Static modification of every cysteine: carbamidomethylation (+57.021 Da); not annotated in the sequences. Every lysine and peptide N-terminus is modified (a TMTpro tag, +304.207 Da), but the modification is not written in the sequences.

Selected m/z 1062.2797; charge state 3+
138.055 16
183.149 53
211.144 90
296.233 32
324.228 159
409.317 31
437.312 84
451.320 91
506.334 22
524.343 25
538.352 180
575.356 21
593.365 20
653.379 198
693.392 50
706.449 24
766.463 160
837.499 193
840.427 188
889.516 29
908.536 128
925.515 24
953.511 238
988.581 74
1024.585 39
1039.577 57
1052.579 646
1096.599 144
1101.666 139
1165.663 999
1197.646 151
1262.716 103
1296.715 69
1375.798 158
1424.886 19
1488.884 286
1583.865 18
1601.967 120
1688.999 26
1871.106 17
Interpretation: M[Oxidation]LQM[Oxidation]LVLPLIISSLVTGMAALDSK, probability 0.99
Mods: oxidation on M1 and oxidation on M4
Formula: C130[13C]14H252N28[15N]4O40S3
Theoretical neutral mass: 3183.8182 Da
Mass error: -0.3 ppm
Share of listed intensity explained: 97%
Bond coverage: 20 of 23
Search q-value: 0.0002
Protein: Excitatory amino acid transporter 1 (Slc1a3, P24942)
Observed mass: 3183.817 Da
Residues the ladder does not order: M1-Q3, S13-L14
Peaks accounted for:
138.055 16 ?
183.149 53 internal LP-28
211.144 90 internal LP
296.233 32 ?
324.228 159 internal LPL
409.317 31 ?
437.312 84 internal LPLI
451.320 91 y1
506.334 22 ?
524.343 25 internal PLIIS
538.352 180 y2
575.356 21 ?
593.365 20 ?
653.379 198 y3
693.392 50 b3
706.449 24 ?
766.463 160 y4
837.499 193 y5
840.427 188 b4
889.516 29 b5-64
908.536 128 y6
925.515 24 a5
953.511 238 b5
988.581 74 b6-64
1024.585 39 a6
1039.577 57 y7
1052.579 646 b6
1096.599 144 y8
1101.666 139 b7-64
1165.663 999 b7
1197.646 151 y9
1262.716 103 b8
1296.715 69 y10
1375.798 158 b9
1424.886 19 b10-64
1488.884 286 b10
1583.865 18 y13
1601.967 120 b11
1688.999 26 b12
1871.106 17 b14-18

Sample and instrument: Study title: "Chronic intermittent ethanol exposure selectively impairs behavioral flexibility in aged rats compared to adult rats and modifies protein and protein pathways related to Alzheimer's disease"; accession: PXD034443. Organism: Rattus norvegicus. Proteolysis: trypsin. For these measurements the instrument was Q Exactive HF.